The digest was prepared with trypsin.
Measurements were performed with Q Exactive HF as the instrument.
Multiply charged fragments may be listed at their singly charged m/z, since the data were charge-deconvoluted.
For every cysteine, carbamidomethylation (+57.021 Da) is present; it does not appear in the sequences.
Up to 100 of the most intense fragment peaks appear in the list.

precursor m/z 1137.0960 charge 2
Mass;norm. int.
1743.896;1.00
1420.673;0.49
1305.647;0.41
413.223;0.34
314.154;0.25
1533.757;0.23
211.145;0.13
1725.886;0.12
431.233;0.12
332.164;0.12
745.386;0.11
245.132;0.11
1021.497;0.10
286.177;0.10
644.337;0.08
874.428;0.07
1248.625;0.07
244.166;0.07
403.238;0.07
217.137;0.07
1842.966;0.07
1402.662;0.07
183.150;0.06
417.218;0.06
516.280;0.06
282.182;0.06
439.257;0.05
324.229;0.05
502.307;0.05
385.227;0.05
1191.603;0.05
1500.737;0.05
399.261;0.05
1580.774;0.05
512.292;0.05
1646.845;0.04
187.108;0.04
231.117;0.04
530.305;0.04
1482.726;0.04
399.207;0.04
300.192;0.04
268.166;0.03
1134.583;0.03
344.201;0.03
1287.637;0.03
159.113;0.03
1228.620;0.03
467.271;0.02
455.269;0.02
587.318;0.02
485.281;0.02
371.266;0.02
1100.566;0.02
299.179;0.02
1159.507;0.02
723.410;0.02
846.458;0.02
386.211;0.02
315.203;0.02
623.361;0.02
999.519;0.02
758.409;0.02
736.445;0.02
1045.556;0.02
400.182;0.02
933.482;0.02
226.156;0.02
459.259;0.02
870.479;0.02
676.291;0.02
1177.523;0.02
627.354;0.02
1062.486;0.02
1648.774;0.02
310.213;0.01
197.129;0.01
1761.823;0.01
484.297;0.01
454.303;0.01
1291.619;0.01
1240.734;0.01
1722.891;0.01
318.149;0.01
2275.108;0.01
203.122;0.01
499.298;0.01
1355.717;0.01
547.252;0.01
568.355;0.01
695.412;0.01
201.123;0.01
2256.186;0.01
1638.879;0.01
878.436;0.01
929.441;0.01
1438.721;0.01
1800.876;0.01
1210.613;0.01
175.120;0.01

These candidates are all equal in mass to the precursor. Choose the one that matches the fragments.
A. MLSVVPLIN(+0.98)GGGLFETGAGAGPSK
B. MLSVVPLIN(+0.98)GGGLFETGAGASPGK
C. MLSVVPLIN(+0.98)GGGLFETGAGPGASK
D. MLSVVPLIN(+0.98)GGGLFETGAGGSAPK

D, which is MLSVVPLIN(+0.98)GGGLFETGAGGSAPK. For the b and y ions, the match counts are 21 for A, 21 for B, 21 for C and 23 for D.

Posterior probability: 0.99
Marked peaks: 244.166 (y2), 315.203 (y3), 459.259 (y5), 516.280 (y6), 587.318 (y7), 644.337 (y8), 745.386 (y9), 874.428 (y10), 1021.497 (y11), 1134.583 (y12), 1191.603 (y13), 1248.625 (y14), 1305.647 (y15), 1420.673 (y16), 1533.757 (y17), 1646.845 (y18), 1743.896 (y19), 1842.966 (y20), 245.132 (b2), 332.164 (b3), 431.233 (b4), 530.305 (b5), 627.354 (b6), 226.156 (y2-H2O), 1287.637 (y15-H2O), 1402.662 (y16-H2O), 1725.886 (y19-H2O), 314.154 (b3-H2O), 413.223 (b4-H2O), 512.292 (b5-H2O), 217.137 (a2), 403.238 (a4), 502.307 (a5), 159.113 (int SV-CO), 183.150 (int PL-CO), 187.108 (int SV), 197.129 (int VP), 201.123 (int LS), 211.145 (int PL), 268.166 (int SVV-H2O), 282.182 (int LSV-H2O), 286.177 (int SVV), 300.192 (int LSV), 310.213 (int VPL), 324.229 (int PLI), 399.261 (int LSVV), 439.257 (int PLIN(+0.98))